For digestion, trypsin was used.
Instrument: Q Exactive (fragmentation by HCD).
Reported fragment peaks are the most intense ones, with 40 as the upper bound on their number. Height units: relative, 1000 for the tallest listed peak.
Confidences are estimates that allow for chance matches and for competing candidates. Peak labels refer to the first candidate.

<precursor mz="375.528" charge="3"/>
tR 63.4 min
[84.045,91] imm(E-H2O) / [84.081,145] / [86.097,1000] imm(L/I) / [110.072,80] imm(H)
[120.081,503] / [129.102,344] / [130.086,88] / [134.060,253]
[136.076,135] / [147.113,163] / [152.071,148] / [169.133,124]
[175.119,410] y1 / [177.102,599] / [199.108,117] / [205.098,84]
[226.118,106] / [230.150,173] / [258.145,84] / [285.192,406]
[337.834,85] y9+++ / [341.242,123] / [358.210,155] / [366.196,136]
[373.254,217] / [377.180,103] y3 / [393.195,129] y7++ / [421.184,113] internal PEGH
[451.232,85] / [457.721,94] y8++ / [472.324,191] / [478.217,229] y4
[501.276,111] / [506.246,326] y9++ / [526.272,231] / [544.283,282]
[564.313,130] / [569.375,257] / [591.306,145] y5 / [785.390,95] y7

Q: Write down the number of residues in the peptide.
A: Residues: 10.

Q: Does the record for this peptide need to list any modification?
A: No.

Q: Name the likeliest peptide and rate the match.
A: LPEGHLTSDR (confident)